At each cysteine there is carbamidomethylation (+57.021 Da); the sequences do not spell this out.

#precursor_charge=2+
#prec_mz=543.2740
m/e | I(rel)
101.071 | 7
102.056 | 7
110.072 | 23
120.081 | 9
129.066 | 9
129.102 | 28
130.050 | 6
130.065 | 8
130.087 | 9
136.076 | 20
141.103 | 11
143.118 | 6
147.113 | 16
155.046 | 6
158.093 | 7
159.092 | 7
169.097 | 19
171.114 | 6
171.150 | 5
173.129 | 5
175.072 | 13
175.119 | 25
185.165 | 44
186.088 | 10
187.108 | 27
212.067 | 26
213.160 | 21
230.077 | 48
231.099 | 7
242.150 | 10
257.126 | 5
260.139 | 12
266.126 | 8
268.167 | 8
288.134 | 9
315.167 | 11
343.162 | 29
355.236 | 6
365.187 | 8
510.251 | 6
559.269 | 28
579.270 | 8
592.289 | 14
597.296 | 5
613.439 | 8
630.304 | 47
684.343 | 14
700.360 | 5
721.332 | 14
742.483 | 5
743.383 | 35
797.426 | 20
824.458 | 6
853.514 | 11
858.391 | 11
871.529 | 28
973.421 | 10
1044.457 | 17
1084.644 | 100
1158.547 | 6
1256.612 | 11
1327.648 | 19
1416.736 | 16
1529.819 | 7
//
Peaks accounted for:
y1: 147.113
y3: 365.187
y5: 559.269
y6: 630.304
y7: 743.383
b3: 230.077
b4: 343.162
y1-H2O: 129.102
y1-NH3: 130.087
b2-H2O: 155.046
b3-H2O: 212.067
a4: 315.167
internal-IAG: 242.150
internal-AGH: 266.126
internal-GLIA: 355.236
H immonium: 110.072
Best candidate: [Formyl]-GSGLIAGHMSK
Confidence: 70%
Could also be: GS[Formyl]GLIAGHMSK (prob. 15%)
The site of the modification is ambiguous.
Observed mass: 1084.533 Da

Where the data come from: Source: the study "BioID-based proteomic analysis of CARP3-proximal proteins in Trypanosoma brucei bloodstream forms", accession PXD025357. Derived from Trypanosoma brucei. The proteins had been digested by trypsin. Data acquired on Q Exactive. Fragment m/z values are singly charged equivalents where a charge could be assigned, and as recorded otherwise.